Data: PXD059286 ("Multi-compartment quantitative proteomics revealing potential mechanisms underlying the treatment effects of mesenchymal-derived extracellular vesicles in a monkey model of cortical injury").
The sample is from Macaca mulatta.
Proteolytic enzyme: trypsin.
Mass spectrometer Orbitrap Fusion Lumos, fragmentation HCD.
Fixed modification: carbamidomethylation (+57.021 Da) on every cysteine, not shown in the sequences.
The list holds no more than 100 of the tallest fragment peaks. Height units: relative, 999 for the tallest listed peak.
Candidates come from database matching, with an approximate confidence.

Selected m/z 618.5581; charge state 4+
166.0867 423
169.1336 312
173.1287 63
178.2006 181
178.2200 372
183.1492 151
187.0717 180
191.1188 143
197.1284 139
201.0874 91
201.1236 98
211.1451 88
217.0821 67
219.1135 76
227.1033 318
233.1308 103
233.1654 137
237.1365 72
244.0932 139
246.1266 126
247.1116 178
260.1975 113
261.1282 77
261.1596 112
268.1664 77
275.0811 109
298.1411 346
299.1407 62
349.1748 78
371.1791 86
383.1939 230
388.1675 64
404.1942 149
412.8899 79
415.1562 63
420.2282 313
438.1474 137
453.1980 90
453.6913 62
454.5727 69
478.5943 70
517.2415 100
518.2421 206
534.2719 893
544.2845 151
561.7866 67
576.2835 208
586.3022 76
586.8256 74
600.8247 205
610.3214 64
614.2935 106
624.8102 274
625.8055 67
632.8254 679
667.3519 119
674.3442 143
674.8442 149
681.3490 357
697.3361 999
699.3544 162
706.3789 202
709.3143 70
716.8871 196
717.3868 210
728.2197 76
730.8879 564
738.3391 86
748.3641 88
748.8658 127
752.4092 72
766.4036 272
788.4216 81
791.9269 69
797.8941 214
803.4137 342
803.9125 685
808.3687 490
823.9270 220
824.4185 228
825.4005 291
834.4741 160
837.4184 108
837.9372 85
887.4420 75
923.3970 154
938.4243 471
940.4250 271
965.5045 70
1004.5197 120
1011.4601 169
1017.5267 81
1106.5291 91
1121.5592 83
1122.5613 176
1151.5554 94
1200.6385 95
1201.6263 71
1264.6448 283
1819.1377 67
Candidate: FTDHLKYVM[Oxidation]LPVADQYNCIK
P(correct): 99%
Modifications: oxidation on M9
Molecular formula: C112H171N27O32S2
Monoisotopic mass: 2470.2025 Da
Neutral mass: 2470.203 Da
Residues whose order the peaks leave open: F1-L5, K6-V8, I19-K20
Peak labels: y2 = 260.1975, internal PVA = 268.1664, y5++ = 349.1748, internal PVAD = 383.1939, internal NCI = 388.1675, y3 = 420.2282, internal YNC = 438.1474, b11+++ = 454.5727, y4-NH3 = 517.2415, y4 = 534.2719, b9++ = 576.2835, a5 = 586.3022, b5 = 614.2935, b10++ = 632.8254, b11++ = 681.3490, y5 = 697.3361, b12++ = 730.8879, b13++ = 766.4036, y6-NH3 = 808.3687, b14++ = 823.9270, y6 = 825.4005, b7-H2O = 887.4420, y7-NH3 = 923.3970, y7 = 940.4250, b8 = 1004.5197, y8 = 1011.4601, b18++ = 1106.5291, b9 = 1151.5554, b10-CH4SO = 1200.6385, b10 = 1264.6448